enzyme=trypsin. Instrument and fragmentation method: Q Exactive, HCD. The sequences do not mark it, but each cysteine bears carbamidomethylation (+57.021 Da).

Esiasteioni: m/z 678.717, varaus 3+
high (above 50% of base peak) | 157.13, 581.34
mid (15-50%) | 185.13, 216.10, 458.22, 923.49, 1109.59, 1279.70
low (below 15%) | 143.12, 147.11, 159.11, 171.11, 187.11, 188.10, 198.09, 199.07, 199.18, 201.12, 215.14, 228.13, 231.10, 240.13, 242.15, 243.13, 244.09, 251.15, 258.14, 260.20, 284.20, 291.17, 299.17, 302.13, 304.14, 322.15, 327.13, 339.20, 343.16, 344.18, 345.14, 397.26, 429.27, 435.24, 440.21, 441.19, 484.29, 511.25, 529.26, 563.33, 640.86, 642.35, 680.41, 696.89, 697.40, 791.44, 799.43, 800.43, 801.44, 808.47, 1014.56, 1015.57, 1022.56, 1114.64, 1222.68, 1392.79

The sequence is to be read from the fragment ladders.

The 3+ precursor ion, m/z 678.717, has neutral mass 2033.129 Da.

y fragments, read from the C-terminus, starting with one water and one proton (19.018):
y1 147.11: +128.09 = K
y2 260.20: +113.09 = L/I
y3 397.26: +137.06 = H
y4 484.29: +87.03 = S
y5 581.34: +97.05 = P
y6 680.41: +99.07 = V
y7 808.47: +128.06 = Q
y8 923.49: +115.02 = D
y9 1022.56: +99.07 = V
y10 1109.59: +87.03 = S
y11 1222.68: +113.09 = L/I
y12 1279.70: +57.02 = G
y13 1392.79: +113.09 = L/I
Interval from the last y ion to the full peptide (MH+): 641.35 = residues not identified by this step

b series, read from the N-terminus, starting from a proton (1.007):
b2 185.13: +184.12 = a gap, perhaps A + L/I
b3 299.17: +114.04 = N
b5 529.26: +230.09 = a gap, perhaps E + T, or M + V
b6 642.35: +113.09 = L/I

Combined: [184.12]N[230.09]LLGLSVDQVPSHLK. These steps give only the mass of each gap. Any L could be I.

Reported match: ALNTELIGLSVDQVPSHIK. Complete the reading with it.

184.12 = AL (calculated 184.121)
230.09 = TE (calculated 230.090)
The peptide's calculated mass is 2033.116 Da.

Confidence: almost certain, 99%
Fragment matches:
* 147.11 = y1
* 260.20 = y2
* 397.26 = y3
* 484.29 = y4
* 581.34 = y5
* 291.17 = y5^2+
* 680.41 = y6
* 808.47 = y7
* 923.49 = y8
* 1022.56 = y9
* 1109.59 = y10
* 1222.68 = y11
* 1279.70 = y12
* 1392.79 = y13
* 696.89 = y13^2+
* 185.13 = b2
* 299.17 = b3
* 529.26 = b5
* 642.35 = b6
* 563.33 = y5-18
* 791.44 = y7-17
* 511.25 = b5-18
* 157.13 = a2
* 143.12 = internal IG-28
* 159.11 = internal SV-28
* 171.11 = internal IG
* 187.11 = internal SV
* 188.10 = internal NT-28
* 198.09 = internal NT-18
* 201.12 = internal LS
* 215.14 = internal EL-28
* 216.10 = internal NT
* 228.13 = internal LN
* 231.10 = internal TE
* 240.13 = internal GLS-18
* 243.13 = internal EL
* 244.09 = internal DQ
* 251.15 = internal HI
* 258.14 = internal GLS
* 284.20 = internal LIG
* 302.13 = internal SVD
* 304.14 = internal PSH-18
* 322.15 = internal PSH
* 327.13 = internal NTE-18
* 343.16 = internal VDQ
* 344.18 = internal TEL
* 345.14 = internal NTE
* 435.24 = internal PSHI
* 440.21 = internal DQVP
* 458.22 = internal LNTE
* 697.40 = y13^2+ iso1